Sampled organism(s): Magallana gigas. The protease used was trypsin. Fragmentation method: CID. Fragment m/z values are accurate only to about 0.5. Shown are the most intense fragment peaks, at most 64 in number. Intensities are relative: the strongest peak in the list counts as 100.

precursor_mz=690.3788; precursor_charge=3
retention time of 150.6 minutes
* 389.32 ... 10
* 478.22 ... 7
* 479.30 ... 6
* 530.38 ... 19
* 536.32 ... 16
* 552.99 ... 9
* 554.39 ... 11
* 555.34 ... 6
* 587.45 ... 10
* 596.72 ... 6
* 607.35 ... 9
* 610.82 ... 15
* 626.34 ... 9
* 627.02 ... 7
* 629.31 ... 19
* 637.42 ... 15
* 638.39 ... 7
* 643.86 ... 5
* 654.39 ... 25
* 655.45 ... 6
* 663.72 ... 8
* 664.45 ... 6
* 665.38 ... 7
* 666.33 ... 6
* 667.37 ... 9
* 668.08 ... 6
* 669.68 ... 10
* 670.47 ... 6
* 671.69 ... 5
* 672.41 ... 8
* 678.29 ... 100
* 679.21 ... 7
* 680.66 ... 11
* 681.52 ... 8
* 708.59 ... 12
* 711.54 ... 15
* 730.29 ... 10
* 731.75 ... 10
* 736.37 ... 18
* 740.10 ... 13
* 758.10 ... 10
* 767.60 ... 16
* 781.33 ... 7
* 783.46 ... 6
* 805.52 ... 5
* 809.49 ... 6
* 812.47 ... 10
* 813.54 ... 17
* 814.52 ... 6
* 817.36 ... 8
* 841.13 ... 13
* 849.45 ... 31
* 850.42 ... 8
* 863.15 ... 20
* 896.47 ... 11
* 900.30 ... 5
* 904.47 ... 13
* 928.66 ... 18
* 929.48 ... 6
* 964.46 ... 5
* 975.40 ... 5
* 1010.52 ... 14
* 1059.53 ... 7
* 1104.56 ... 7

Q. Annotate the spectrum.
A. 849.45 is y8 | 654.39 is b6 | 530.38 is y10^2 | 736.37 is y7 | 536.32 is y5 | 767.60 is b14^2 | 610.82 is b11^2 | 1010.52 is b9 | 841.13 is b15^2 | 708.59 is y13^2 | 896.47 is b8 | 554.39 is b10^2 | 587.45 is y11^2 | 389.32 is y4 | 758.10 is y14^2 | 626.34 is a6 | 607.35 is y6 | 667.37 is b12^2 | 850.42 is y8+i | 1059.53 is y10 | 655.45 is b6+i | 783.46 is b7 | 643.86 is y12^2

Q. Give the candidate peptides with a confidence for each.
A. LAEQIVEINPILEAFGNAK (firm)

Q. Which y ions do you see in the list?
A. y4, y5, y6, y7, y8, y10, y11, y12, y13 and y14.

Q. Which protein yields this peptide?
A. Myosin-I heavy chain (A0A8W8N7M1), residues 130 to 148; number of other genes with the same peptide: 2.

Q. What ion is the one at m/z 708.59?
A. Ion: y13^2. m/z: 708.59. Corresponds to the last 13 residues (EINPILEAFGNAK), charge 2+.

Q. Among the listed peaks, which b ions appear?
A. b6, b7, b8, b9, b10, b11, b12, b14 and b15.